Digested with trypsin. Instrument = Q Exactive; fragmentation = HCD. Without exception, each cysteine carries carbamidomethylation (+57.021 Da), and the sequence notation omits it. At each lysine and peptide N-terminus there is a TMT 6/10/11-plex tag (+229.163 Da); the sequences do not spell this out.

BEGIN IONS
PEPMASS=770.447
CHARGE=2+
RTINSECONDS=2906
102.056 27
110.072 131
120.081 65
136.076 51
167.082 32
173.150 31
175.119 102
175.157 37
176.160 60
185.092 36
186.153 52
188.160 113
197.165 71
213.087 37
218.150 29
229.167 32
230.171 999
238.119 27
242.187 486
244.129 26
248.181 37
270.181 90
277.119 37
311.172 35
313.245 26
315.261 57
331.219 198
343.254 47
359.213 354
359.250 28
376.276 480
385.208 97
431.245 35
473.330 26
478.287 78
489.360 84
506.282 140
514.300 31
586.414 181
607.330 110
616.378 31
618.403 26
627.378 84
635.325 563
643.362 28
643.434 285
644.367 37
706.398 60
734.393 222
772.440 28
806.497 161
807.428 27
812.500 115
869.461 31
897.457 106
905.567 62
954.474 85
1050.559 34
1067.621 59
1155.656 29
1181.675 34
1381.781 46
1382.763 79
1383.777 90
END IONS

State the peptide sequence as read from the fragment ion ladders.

The precursor has m/z 770.447 and charge 2+, which gives a neutral mass of 1538.879 Da.

We read the y series from the C-terminus, starting from water plus a proton (19.018):
y1 376.276: +357.258 = K(+229.16)
y2 489.360: +113.084 = L/I
y3 586.414: +97.054 = P
y4 643.434: +57.020 = G
y5 806.497: +163.063 = Y
y6 905.567: +99.070 = V
y8 1181.675: +276.108 = a gap consistent with E + F
MH+ - last y ion: 358.21 = E with the terminal +229.16

b ions: N-terminus first, starting mass one proton (1.007):
b1 359.213: +358.206 = E with the terminal +229.16
b2 506.282: +147.069 = F
b3 635.325: +129.043 = E
b4 734.393: +99.068 = V
b5 897.457: +163.064 = Y
b6 954.474: +57.017 = G
Step from the last b ion to MH+ less water: 567.40 = an open gap

Peptide matched to the spectrum: EFEVYGPIK, computed mass 1538.875 Da. Caveat: nothing in these steps tells L from I.

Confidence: secure, 99%
Assigned peaks: 102.056 imm E | 120.081 imm F | 136.076 imm Y | 230.171 cleaved tag | 277.119 internal FE | 331.219 a1 | 359.213 b1 | 359.250 y1-NH3 | 376.276 y1 | 478.287 a2 | 489.360 y2 | 506.282 b2 | 586.414 y3 | 607.330 a3 | 635.325 b3 | 643.434 y4 | 706.398 a4 | 734.393 b4 | 806.497 y5 | 869.461 a5 | 897.457 b5 | 905.567 y6 | 954.474 b6 | 1181.675 y8